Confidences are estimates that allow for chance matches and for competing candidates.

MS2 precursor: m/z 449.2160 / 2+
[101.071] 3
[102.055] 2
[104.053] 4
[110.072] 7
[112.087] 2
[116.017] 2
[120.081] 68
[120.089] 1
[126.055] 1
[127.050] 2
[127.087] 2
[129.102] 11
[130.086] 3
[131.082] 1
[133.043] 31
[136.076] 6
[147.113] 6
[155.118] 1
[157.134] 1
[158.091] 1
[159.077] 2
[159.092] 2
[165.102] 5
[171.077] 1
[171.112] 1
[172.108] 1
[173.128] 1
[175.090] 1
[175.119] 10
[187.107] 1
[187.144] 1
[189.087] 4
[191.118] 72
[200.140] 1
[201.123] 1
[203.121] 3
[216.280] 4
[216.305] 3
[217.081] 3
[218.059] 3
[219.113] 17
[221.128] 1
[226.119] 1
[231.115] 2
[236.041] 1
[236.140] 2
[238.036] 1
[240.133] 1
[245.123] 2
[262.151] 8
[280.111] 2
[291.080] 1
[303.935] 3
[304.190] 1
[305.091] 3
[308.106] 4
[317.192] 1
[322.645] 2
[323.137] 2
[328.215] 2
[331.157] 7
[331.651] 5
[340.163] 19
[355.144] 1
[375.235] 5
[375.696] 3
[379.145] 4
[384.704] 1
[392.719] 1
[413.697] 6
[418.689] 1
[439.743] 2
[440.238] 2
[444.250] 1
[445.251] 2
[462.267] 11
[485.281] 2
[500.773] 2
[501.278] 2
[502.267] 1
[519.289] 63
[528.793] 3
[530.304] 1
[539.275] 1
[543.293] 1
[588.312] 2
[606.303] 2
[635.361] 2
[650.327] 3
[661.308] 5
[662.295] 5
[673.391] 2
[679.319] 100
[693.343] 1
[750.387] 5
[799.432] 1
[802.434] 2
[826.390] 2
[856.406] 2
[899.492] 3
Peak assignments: {"y1": 175.119, "y2": 262.151, "y3": 375.235, "y4": 462.267, "y5": 519.289, "y6": 679.319, "y6^2": 340.163, "y7": 826.390, "y7^2": 413.697, "b2": 219.113, "b3": 379.145, "y1-NH3": 158.091, "y2-NH3": 245.123, "y5-H2O": 501.278, "y5-NH3": 502.267, "y6-H2O": 661.308, "y6-NH3": 662.295, "y6-H2O^2": 331.157, "y6-NH3^2": 331.651, "a2": 191.118, "int. SL-CO": 173.128, "int. SL": 201.123, "int. C(+57.02)G": 218.059, "int. FC(+57.02)-CO": 280.111, "int. C(+57.02)GS": 305.091, "int. FC(+57.02)": 308.106, "immonium R-NH3": 112.087, "immonium F": 120.081, "immonium C(cam)": 133.043}
Assignment: AFC(+57.02)GSLSR, 99%
Mods: carbamidomethylation on C3
Elemental formula: C37H60N12O12S
Order taken from the database: none

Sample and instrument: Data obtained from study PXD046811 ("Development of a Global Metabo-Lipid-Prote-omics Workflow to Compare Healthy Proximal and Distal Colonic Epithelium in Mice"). This sample is of Mus musculus origin. Conditions of this sample: genotype: wild type; health: healthy. The proteins had been digested by trypsin. MS/MS on Q Exactive HF-X, fragmentation by HCD.